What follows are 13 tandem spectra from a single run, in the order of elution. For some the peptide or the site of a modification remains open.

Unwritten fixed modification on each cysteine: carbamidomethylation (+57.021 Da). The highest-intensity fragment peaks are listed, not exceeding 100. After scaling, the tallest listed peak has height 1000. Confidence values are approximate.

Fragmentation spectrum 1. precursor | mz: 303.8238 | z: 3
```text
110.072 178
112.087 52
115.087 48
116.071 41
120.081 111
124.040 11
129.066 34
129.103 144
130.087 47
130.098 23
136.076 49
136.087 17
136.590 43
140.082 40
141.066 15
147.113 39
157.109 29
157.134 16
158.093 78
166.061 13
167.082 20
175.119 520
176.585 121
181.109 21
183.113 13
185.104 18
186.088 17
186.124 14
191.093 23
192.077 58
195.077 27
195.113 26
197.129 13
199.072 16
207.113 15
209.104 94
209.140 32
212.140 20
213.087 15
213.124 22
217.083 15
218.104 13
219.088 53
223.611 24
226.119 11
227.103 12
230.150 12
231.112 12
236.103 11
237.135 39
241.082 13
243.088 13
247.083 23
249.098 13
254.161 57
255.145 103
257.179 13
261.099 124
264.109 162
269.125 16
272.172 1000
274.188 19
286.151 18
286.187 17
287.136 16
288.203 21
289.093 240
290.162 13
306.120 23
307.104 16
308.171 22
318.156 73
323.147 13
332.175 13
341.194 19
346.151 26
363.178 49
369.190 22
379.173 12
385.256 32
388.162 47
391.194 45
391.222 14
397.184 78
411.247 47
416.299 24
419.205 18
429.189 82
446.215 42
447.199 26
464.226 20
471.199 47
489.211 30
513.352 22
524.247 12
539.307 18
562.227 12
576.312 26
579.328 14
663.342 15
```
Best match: NAHVTDPR
Estimated probability: 0.55
Measured neutral mass: 908.450 Da
What each peak is: 272.172 -> y2, 175.119 -> y1, 110.072 -> immonium H, 255.145 -> y2-NH3, 158.093 -> a2, 254.161 -> y2-H2O, 112.087 -> immonium R-NH3, 136.590 -> y2++, 157.109 -> y1-H2O, 306.120 -> b3-NH3, 369.190 -> y3-H2O, 308.171 -> internal AHV, 186.088 -> b2, 323.147 -> b3

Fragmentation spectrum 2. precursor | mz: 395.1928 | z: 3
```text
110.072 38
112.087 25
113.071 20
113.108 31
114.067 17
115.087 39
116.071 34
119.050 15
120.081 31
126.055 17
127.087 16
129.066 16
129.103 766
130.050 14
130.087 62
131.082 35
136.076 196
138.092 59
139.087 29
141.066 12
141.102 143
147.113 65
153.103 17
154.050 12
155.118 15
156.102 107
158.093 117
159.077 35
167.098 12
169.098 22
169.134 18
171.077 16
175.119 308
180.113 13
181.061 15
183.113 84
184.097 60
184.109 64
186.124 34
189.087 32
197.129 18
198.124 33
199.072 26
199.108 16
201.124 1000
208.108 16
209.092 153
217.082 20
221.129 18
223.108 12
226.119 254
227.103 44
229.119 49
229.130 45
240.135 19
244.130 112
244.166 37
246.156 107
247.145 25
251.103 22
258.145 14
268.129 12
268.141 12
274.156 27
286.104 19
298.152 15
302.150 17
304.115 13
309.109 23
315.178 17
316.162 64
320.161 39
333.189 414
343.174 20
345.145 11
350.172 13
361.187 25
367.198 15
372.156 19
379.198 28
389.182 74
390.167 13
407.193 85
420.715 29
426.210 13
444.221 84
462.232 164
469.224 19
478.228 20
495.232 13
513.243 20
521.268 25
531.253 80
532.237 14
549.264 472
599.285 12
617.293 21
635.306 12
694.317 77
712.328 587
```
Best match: DLDKYSESAR
Estimated probability: 0.99
Backbone bonds with an ion: 8 of 9 | Measured neutral mass: 1182.557 Da | Order not fixed by the main ion series: D1-L2
What each peak is: 201.124 -> a2, 712.328 -> y6, 549.264 -> y5, 333.189 -> y3, 175.119 -> y1, 136.076 -> immonium Y, 462.232 -> y4, 158.093 -> y1-NH3, 244.130 -> internal DK, 246.156 -> y2, 407.193 -> internal DKY, 444.221 -> y4-H2O, 531.253 -> y5-H2O, 694.317 -> y6-H2O, 316.162 -> y3-NH3, 229.119 -> b2, 229.130 -> y2-NH3, 159.077 -> internal SA, 131.082 -> internal SA-CO, 189.087 -> internal SE-CO, 420.715 -> y7++, 379.198 -> internal KYS, 199.072 -> internal SE-H2O, 112.087 -> immonium R-NH3, 361.187 -> internal KYS-H2O, 251.103 -> internal YS, 617.293 -> b5-H2O, 478.228 -> y8++, 217.082 -> internal SE, 286.104 -> internal SES-H2O, 469.224 -> y8-H2O++, 315.178 -> y3-H2O, 532.237 -> y5-NH3, 304.115 -> internal SES, 635.306 -> b5, 141.066 -> internal SA-H2O, 223.108 -> y4-NH3++, 167.098 -> y3++

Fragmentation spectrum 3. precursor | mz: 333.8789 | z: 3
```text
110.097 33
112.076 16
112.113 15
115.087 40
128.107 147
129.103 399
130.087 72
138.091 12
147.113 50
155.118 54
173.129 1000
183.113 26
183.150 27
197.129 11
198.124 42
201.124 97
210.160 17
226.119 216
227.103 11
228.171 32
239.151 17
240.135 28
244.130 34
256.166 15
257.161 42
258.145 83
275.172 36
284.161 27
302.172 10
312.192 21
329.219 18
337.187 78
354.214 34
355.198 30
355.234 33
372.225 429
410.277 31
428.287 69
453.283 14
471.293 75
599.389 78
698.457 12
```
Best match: TVTVKVPQK
Estimated probability: 0.99
Backbone bonds with an ion: 7 of 8 | Measured neutral mass: 998.615 Da | Order not fixed by the main ion series: T1-V2
What each peak is: 173.129 -> a2, 372.225 -> y3, 129.103 -> y1-H2O, 226.119 -> internal PQ, 201.124 -> b2, 258.145 -> y2-NH3, 599.389 -> y5, 471.293 -> y4, 130.087 -> y1-NH3, 428.287 -> internal VTVK, 147.113 -> y1, 198.124 -> internal PQ-CO, 257.161 -> y2-H2O, 275.172 -> y2, 354.214 -> y3-H2O, 228.171 -> internal VK, 355.198 -> y3-NH3, 284.161 -> b3-H2O, 183.113 -> b2-H2O, 329.219 -> internal TVK, 256.166 -> b5-H2O++, 453.283 -> y4-H2O, 138.091 -> y2++, 698.457 -> y6, 197.129 -> internal VP, 302.172 -> b3

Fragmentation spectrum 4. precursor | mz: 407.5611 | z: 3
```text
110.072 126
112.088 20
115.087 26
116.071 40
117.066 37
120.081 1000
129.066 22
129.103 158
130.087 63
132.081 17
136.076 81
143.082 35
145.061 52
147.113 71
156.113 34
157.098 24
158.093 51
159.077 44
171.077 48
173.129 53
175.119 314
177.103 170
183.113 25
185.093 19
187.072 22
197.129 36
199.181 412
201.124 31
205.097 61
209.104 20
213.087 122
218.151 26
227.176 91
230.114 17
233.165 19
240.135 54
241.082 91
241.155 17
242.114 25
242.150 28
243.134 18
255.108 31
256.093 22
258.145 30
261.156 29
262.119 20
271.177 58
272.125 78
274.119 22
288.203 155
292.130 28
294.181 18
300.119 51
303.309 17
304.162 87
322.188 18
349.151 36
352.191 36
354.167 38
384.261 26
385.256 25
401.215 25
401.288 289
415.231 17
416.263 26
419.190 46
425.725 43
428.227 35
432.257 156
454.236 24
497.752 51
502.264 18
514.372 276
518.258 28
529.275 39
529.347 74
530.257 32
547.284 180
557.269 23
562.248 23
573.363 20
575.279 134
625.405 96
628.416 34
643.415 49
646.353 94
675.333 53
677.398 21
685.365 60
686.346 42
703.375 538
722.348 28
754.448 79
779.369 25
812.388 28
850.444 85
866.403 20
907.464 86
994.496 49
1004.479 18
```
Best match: LLSGFGVDREK
Estimated probability: 0.99
Backbone bonds with an ion: 8 of 10 | Measured neutral mass: 1219.661 Da | Order not fixed by the main ion series: R9-E10
What each peak is: 120.081 -> immonium F, 703.375 -> y6, 199.181 -> a2, 547.284 -> y4, 177.103 -> internal GF-CO, 129.103 -> y1-H2O, 432.257 -> y3, 646.353 -> y5, 227.176 -> b2, 907.464 -> y8, 850.444 -> y7, 272.125 -> internal GVD, 147.113 -> y1, 130.087 -> y1-NH3, 205.097 -> internal GF, 685.365 -> y6-H2O, 173.129 -> internal LS-CO, 145.061 -> internal SG, 497.752 -> y9++, 994.496 -> y9, 425.725 -> y7++, 686.346 -> y6-NH3, 529.275 -> y4-H2O, 117.066 -> internal SG-CO, 349.151 -> internal SGFG, 352.191 -> y6++, 428.227 -> internal GVDR, 530.257 -> y4-NH3, 201.124 -> internal LS, 258.145 -> y2-H2O, 292.130 -> internal SGF, 183.113 -> internal LS-H2O, 454.236 -> y8++, 157.098 -> internal GV, 274.119 -> internal SGF-H2O, 262.119 -> internal GFG, 112.088 -> immonium R-NH3, 415.231 -> y3-NH3

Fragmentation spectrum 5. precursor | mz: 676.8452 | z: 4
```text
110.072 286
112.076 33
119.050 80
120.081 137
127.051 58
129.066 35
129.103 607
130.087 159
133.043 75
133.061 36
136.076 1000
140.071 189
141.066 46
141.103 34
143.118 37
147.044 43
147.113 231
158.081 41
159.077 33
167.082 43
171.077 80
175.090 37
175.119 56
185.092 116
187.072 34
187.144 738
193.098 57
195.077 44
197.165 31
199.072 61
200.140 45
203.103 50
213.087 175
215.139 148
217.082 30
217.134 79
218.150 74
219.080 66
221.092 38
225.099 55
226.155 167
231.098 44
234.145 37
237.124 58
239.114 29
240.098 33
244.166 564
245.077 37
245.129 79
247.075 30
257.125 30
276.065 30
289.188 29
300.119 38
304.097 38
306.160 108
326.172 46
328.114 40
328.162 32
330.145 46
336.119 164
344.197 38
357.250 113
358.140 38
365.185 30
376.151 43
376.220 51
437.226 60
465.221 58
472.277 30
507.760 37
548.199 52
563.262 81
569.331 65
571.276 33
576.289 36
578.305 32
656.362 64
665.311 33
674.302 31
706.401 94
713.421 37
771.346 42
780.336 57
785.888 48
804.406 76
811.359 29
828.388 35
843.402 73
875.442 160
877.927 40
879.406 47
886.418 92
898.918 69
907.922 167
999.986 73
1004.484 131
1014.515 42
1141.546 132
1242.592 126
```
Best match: KLGAQAHPFVVDCSQREEIYSAAK
Estimated probability: 0.90
Backbone bonds with an ion: 7 of 23 | Measured neutral mass: 2703.352 Da | Order not fixed by the main ion series: K1-H7, P8-F9, V11-Y20
What each peak is: 136.076 -> immonium Y, 129.103 -> y1-H2O, 110.072 -> immonium H, 147.113 -> y1, 130.087 -> y1-NH3, 120.081 -> immonium F, 706.401 -> b7, 133.043 -> immonium C(cam), 218.150 -> y2, 999.986 -> y17++, 376.220 -> y4, 200.140 -> y2-H2O, 877.927 -> y15++, 344.197 -> internal PFV, 828.388 -> y14++, 141.103 -> b3-H2O++, 328.162 -> internal GAQA, 257.125 -> internal GAQ, 289.188 -> y3
Probably co-isolated: TLEDEAKTHEAQIQEMR, charge 3, m/z 676.99; its peaks: 175.119 -> y1, 215.139 -> b2, 306.160 -> y2, 563.262 -> y4, 804.406 -> y6, 875.442 -> y7, 1004.484 -> y8, 1141.546 -> y9, 1242.592 -> y10

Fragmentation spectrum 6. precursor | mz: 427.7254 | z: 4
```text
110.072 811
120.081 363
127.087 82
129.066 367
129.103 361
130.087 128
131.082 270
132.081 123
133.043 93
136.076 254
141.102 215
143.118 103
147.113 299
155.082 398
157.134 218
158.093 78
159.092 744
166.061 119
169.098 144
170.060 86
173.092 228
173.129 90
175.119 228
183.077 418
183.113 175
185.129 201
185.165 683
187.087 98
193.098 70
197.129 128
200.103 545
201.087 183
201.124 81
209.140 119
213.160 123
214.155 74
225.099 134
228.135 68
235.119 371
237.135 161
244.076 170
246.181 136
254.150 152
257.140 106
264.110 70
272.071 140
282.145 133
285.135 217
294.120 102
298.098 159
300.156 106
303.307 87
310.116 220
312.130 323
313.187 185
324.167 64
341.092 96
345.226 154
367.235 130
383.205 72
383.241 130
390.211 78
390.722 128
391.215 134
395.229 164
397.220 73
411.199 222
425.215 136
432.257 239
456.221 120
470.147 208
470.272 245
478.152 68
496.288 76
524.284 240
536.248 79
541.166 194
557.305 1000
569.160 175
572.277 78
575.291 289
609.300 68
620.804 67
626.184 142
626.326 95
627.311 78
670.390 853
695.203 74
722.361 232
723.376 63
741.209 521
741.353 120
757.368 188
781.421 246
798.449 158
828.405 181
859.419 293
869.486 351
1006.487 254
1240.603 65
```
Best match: VLSAPPHFHFGQTNR
Estimated probability: 0.99
Backbone bonds with an ion: 9 of 14 | Measured neutral mass: 1706.872 Da | Order not fixed by the main ion series: V1-L2, S3-P5, G11-Q12, T13-N14
What each peak is: 110.072 -> immonium H, 185.165 -> a2, 120.081 -> immonium F, 859.419 -> y7, 575.291 -> y5, 1006.487 -> y8, 722.361 -> y6, 175.119 -> y1, 213.160 -> b2, 390.211 -> y3, 572.277 -> y9++, 158.093 -> y1-NH3, 620.804 -> y10++, 1240.603 -> y10
Probably co-isolated: EAVIAQISSHVK, charge 3, m/z 427.91; its peaks: 147.113 -> y1, 201.087 -> b2, 246.181 -> y2, 300.156 -> b3, 383.241 -> y3, 470.272 -> y4, 557.305 -> y5, 670.390 -> y6, 798.449 -> y7, 869.486 -> y8

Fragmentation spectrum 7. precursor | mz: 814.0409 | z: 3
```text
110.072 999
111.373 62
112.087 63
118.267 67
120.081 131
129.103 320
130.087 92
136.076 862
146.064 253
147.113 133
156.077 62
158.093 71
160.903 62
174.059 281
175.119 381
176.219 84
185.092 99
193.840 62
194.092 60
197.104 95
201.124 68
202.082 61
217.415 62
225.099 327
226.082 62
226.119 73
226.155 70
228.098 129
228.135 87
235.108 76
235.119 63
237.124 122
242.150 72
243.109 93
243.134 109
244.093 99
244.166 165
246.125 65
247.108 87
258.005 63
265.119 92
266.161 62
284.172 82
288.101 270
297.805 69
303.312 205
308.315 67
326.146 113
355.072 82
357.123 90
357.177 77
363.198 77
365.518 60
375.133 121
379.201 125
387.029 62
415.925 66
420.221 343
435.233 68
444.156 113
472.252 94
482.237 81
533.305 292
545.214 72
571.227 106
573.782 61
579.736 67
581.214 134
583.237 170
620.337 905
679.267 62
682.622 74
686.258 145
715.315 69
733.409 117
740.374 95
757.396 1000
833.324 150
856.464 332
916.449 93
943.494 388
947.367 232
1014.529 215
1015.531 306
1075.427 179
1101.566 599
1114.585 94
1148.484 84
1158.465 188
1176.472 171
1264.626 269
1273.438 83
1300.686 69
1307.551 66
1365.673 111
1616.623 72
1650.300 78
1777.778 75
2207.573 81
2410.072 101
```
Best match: [+42.0106]-MNSSHSFNQTYSASVHSLGSTR
Estimated probability: 0.99
Backbone bonds with an ion: 18 of 21 | Measured neutral mass: 2439.101 Da | Order not fixed by the main ion series: S4-S6, S20-T21
What each peak is: 757.396 -> y7, 110.072 -> immonium H, 620.337 -> y6, 136.076 -> immonium Y, 1101.566 -> y11, 943.494 -> y9, 175.119 -> y1, 420.221 -> y4, 856.464 -> y8, 225.099 -> internal SH, 533.305 -> y5, 174.059 -> b1, 288.101 -> b2, 1264.626 -> y12, 146.064 -> a1, 947.367 -> b8, 1014.529 -> y10, 1158.465 -> b10-H2O, 1075.427 -> b9, 1176.472 -> b10, 833.324 -> b7, 686.258 -> b6, 581.214 -> b5-H2O, 120.081 -> immonium F, 379.201 -> y7++, 237.124 -> internal TY-CO, 375.133 -> b3, 444.156 -> b4-H2O, 1365.673 -> y13, 740.374 -> y7-NH3, 197.104 -> internal SH-CO, 472.252 -> y9++, 243.109 -> internal NQ, 265.119 -> internal TY, 357.123 -> b3-H2O, 247.108 -> internal TY-H2O, 1148.484 -> a10, 363.198 -> y3, 235.108 -> internal SF, 158.093 -> y1-NH3, 201.124 -> internal SL, 579.736 -> b10-H2O++, 112.087 -> immonium R-NH3, 202.082 -> internal NS

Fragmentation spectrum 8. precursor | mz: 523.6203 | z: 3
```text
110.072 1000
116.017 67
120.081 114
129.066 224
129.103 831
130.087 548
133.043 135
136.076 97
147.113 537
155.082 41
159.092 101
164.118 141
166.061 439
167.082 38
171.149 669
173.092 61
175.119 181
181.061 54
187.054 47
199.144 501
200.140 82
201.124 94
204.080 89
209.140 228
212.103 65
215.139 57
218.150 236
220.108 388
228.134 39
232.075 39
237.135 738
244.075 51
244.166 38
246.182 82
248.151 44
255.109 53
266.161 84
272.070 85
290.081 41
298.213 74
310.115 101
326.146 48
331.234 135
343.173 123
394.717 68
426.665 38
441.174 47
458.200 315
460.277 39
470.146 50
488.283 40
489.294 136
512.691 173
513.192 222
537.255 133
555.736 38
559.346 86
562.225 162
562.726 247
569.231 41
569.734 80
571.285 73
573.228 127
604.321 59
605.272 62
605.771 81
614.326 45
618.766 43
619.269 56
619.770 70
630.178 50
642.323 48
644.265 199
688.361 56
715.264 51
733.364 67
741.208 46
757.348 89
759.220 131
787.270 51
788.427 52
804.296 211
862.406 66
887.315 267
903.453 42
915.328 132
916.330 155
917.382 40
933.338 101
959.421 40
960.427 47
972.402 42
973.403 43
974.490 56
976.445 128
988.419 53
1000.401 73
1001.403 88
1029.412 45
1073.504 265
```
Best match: VVVVVPNEEDWKR
Estimated probability: 0.99
Backbone bonds with an ion: 9 of 12 | Measured neutral mass: 1567.839 Da | Order not fixed by the main ion series: W11-K12
What each peak is: 171.149 -> a2, 199.144 -> b2, 1073.504 -> y8, 175.119 -> y1, 489.294 -> y3, 537.255 -> y8++, 976.445 -> y7, 159.092 -> immonium W, 298.213 -> b3, 733.364 -> y5, 862.406 -> y6, 604.321 -> y4, 960.427 -> y7-NH3 isotope, 959.421 -> y7-NH3

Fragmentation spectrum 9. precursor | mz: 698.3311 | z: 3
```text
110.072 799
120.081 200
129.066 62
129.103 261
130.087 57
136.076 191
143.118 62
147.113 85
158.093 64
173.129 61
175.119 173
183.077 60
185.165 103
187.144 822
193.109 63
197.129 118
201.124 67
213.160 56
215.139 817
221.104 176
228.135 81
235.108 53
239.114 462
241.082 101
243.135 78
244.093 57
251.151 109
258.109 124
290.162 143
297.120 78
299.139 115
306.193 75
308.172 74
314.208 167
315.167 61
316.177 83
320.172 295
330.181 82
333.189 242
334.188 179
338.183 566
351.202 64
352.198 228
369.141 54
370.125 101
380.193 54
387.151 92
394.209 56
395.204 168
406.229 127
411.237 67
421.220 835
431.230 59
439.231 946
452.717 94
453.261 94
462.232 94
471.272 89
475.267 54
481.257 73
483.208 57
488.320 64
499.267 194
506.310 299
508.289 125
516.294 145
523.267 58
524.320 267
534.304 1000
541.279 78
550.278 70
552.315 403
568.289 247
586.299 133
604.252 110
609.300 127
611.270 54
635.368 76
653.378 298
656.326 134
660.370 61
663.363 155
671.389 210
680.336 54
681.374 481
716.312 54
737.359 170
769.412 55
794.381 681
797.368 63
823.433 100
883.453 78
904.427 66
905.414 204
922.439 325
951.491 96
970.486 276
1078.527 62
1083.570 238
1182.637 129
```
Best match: QEELESVEAGVQGGAFEGTR
Estimated probability: 0.99
Backbone bonds with an ion: 12 of 19 | Measured neutral mass: 2091.971 Da | Order not fixed by the main ion series: Q1-E2, L4-S6, V7-A9, G10-V11, G18-T19
What each peak is: 794.381 -> y8, 922.439 -> y9, 333.189 -> y3, 905.414 -> y9-NH3, 120.081 -> immonium F, 175.119 -> y1, 737.359 -> y7, 609.300 -> y5, 258.109 -> b2, 241.082 -> b2-NH3, 370.125 -> b3-NH3, 452.717 -> y9-H2O++, 462.232 -> y4, 387.151 -> b3, 904.427 -> y9-H2O, 158.093 -> y1-NH3, 1078.527 -> y11, 483.208 -> b4-NH3, 611.270 -> b5-H2O, 680.336 -> y6, 369.141 -> b3-H2O, 716.312 -> b6

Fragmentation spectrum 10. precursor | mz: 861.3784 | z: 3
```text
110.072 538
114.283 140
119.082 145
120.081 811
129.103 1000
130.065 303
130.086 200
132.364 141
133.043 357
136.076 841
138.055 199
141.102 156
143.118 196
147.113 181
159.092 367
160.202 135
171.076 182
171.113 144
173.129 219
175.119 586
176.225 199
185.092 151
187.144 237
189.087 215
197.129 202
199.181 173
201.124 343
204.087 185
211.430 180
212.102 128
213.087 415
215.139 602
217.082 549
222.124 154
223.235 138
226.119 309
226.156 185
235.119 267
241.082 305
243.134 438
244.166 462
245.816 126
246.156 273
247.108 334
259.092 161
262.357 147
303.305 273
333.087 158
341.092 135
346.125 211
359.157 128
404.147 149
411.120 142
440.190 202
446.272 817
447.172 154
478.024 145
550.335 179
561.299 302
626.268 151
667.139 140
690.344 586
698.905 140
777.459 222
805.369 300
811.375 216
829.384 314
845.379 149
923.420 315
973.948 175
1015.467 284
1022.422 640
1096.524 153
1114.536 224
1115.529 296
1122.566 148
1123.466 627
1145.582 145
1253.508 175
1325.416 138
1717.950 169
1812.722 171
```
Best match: ELFSSHQWVSEETCGDEDSLAR
Estimated probability: 0.99
Backbone bonds with an ion: 12 of 21 | Measured neutral mass: 2581.113 Da | Order not fixed by the main ion series: E1-L2, F3-Q7, S10-E12, C14-G15, S19-L20
What each peak is: 446.272 -> y4, 120.081 -> immonium F, 1022.422 -> y9, 1123.466 -> y10, 215.139 -> a2, 175.119 -> y1, 690.344 -> y6, 110.072 -> immonium H, 243.134 -> b2, 159.092 -> immonium W, 133.043 -> immonium C(cam), 829.384 -> b7, 561.299 -> y5, 805.369 -> y7, 1015.467 -> b8, 246.156 -> y2, 1114.536 -> b9, 811.375 -> b7-H2O, 346.125 -> internal SEE, 440.190 -> internal SSHQ, 333.087 -> internal CGD, 447.172 -> internal SEET, 1096.524 -> b9-H2O

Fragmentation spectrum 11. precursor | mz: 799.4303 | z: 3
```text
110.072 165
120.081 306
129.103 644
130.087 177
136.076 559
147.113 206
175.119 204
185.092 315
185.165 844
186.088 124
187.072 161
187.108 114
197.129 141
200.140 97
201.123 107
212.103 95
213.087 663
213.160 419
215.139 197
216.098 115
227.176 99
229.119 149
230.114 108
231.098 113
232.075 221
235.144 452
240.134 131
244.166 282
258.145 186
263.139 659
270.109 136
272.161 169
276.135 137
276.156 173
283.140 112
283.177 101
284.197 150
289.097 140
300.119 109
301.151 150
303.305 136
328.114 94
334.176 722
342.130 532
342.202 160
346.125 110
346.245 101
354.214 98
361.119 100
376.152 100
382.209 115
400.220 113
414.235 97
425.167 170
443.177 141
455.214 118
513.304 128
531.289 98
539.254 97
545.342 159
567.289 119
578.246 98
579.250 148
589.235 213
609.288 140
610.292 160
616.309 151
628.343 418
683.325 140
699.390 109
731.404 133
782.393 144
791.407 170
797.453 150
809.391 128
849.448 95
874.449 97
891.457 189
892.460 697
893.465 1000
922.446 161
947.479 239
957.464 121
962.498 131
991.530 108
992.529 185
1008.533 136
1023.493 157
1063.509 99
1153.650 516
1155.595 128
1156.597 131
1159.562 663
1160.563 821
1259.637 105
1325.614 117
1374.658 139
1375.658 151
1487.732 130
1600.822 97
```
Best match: LVGQGATAVLLDVPDSEGEAQAKK
Estimated probability: 0.90
Backbone bonds with an ion: 8 of 23 | Measured neutral mass: 2395.269 Da | Order not fixed by the main ion series: L1-V2, G3-V9, L10-V13, P14-D15, S16-E17, G18-E19, A20-Q21, A22-K23
What each peak is: 185.165 -> a2, 1160.563 -> y11 isotope, 1159.562 -> y11, 129.103 -> y1-H2O, 213.160 -> b2, 947.479 -> y9, 147.113 -> y1, 130.087 -> y1-NH3, 791.407 -> y15-H2O++, 545.342 -> y5, 797.453 -> b9, 731.404 -> y7, 962.498 -> y19-H2O++, 346.245 -> y3

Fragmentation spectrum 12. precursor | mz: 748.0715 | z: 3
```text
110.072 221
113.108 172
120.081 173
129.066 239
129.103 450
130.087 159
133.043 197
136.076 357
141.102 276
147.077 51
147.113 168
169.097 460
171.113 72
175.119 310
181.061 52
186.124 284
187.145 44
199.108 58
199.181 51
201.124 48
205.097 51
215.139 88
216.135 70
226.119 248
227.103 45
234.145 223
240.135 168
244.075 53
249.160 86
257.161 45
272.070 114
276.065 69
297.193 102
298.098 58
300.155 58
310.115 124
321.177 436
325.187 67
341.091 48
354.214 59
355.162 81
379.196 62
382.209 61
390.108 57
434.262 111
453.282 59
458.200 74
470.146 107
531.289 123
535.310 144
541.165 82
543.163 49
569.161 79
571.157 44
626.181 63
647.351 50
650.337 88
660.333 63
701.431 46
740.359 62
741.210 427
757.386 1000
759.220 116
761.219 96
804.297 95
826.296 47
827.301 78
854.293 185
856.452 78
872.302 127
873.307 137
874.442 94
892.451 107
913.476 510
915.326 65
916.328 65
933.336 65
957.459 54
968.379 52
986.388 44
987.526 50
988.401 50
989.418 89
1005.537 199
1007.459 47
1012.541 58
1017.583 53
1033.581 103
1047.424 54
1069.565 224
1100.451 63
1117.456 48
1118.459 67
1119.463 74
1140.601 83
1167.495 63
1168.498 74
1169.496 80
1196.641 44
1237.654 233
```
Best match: KQSVFGASSLPAGVGVPEQLDR
Estimated probability: 0.99
Backbone bonds with an ion: 13 of 21 | Measured neutral mass: 2241.193 Da | Order not fixed by the main ion series: K1-Q2, S3-G6, A7-S9, Q19-D21
What each peak is: 757.386 -> y6, 913.476 -> y8, 175.119 -> y1, 226.119 -> internal PAG, 1237.654 -> y12, 1069.565 -> y10, 1005.537 -> b10, 120.081 -> immonium F, 240.135 -> b2-NH3, 531.289 -> y4, 892.451 -> b9, 874.442 -> b9-H2O, 1140.601 -> y11, 355.162 -> internal PEQ, 856.452 -> y7, 325.187 -> internal PAGV, 660.333 -> y5, 740.359 -> y6-NH3, 379.196 -> y6++, 382.209 -> internal PAGVG, 1012.541 -> y9, 647.351 -> b6, 987.526 -> b10-H2O, 257.161 -> b2

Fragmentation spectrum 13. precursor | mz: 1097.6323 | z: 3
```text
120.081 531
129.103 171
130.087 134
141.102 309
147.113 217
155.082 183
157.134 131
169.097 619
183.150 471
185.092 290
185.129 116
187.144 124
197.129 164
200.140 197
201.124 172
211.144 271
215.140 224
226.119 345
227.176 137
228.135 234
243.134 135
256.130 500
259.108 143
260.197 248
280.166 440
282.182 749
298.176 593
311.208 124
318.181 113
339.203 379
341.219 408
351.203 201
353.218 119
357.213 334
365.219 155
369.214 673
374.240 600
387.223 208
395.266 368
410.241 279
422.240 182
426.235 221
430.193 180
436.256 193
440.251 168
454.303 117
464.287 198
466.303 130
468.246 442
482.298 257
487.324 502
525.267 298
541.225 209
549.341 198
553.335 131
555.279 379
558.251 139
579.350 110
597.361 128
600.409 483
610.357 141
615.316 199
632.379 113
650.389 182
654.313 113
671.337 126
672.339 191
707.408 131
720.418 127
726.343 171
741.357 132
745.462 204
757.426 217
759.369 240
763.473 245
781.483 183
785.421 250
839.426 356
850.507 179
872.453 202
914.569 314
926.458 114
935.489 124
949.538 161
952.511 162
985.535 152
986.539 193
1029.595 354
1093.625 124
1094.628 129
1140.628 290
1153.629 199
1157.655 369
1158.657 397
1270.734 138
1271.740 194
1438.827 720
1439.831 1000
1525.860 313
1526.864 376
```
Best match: LTTAPIALSPGALEFGLLSPAIQDSNILLNLK
Estimated probability: 0.99
Backbone bonds with an ion: 16 of 31 | Measured neutral mass: 3289.875 Da | Order not fixed by the main ion series: L1-T2, T3-A4, P5-I6, A7-L8, S9-A12, L13-L18, P20-A21, S25-I27
What each peak is: 1439.831 -> y13 isotope, 282.182 -> internal API, 1438.827 -> y13, 369.214 -> b4-H2O, 374.240 -> y3, 298.176 -> b3-H2O, 120.081 -> immonium F, 487.324 -> y4, 256.130 -> internal SPA, 600.409 -> y5, 468.246 -> internal PGALE, 341.219 -> internal NIL, 1158.657 -> y10 isotope, 339.203 -> internal PGAL, 1526.864 -> y14 isotope, 1157.655 -> y10, 395.266 -> internal PIAL, 1029.595 -> y9, 226.119 -> internal PGA, 357.213 -> y3-NH3, 914.569 -> y8, 1525.860 -> y14, 525.267 -> internal PAIQD, 1140.628 -> y10-NH3, 410.241 -> internal PAIQ, 482.298 -> internal PIALS, 260.197 -> y2, 763.473 -> b8-H2O, 215.140 -> b2, 147.113 -> y1, 387.223 -> b4, 615.316 -> internal PGALEF, 1271.740 -> y11 isotope, 781.483 -> b8, 650.389 -> b7-H2O, 430.193 -> internal DSNI, 850.507 -> b9-H2O, 129.103 -> y1-H2O, 197.129 -> b2-H2O, 1270.734 -> y11, 130.087 -> y1-NH3, 1094.628 -> b12 isotope, 597.361 -> b6, 187.144 -> a2, 1093.625 -> b12, 353.218 -> internal APIA, 454.303 -> internal NILL, 318.181 -> internal FGL, 579.350 -> b6-H2O

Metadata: Sample from Mus musculus. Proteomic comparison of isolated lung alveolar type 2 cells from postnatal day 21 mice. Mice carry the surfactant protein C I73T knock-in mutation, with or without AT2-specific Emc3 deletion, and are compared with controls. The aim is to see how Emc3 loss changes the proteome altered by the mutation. Recorded for this sample: strain: C57BL/6J; material: isolated lung alveolar type 2 cells; genotype: Sftpc I73T knock-in with Emc3 deletion in AT2 cells (I73T/CreERT;Emc3 flox/flox). Digestion: trypsin. Instrument = Q Exactive HF; fragmentation = HCD.